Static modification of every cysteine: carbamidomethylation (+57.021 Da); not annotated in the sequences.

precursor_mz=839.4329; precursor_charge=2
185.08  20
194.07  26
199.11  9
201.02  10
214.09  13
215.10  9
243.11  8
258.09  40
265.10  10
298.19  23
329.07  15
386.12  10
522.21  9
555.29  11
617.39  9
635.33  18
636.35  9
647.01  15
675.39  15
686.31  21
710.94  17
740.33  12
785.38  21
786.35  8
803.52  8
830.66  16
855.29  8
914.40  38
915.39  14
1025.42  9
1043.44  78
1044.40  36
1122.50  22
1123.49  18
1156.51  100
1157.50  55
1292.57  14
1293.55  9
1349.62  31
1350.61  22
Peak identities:
* 185.08 = y_1
* 298.19 = y_2
* 555.29 = y_4
* 686.31 = y_5
* 785.38 = y_6
* 914.40 = y_7
* 1043.44 = y_8
* 1156.51 = y_9
* 1292.57 = y_10
* 647.01 = y_10++
* 1349.62 = y_11
* 675.39 = y_11++
* 710.94 = y_12++
* 258.09 = b_3
* 329.07 = b_4
* 386.12 = b_5
* 522.21 = b_6
* 635.33 = b_7
* 1025.42 = y_8-H2O
* 617.39 = b_7-H2O or b_12-H2O++
* 830.66 = precursor-H2O++
* 636.35 = b_7 isotope
* 786.35 = y_6 isotope
* 915.39 = y_7 isotope
* 1044.40 = y_8 isotope
* 1157.50 = y_9 isotope
* 1293.55 = y_10 isotope
* 1350.61 = y_11 isotope
Proposed peptide: AGEAGK[Label:13C(6)15N(2)]LEEVMQELR[Label:13C(6)15N(4)] (very strong, 99%)
PTMs: a heavy SILAC label on K6 and a heavy SILAC label on R15
Calculated mass: 1676.8522 Da
Intensity explained: 82%
Bonds covered: 11 of 14
Protein: Coronin-1B (CORO1B, Q9BR76)
Residues: 447-461
Order not fixed by the main ion series: A1-E3, Q12-E13

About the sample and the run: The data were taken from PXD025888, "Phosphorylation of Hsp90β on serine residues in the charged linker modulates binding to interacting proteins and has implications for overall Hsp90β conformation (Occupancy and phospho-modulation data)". The sample was sourced from Homo sapiens. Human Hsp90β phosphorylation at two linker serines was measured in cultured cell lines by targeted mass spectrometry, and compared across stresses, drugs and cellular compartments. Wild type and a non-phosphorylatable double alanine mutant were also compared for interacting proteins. For these measurements the instrument was Orbitrap Fusion. Fragment tolerance: 0.5 m/z.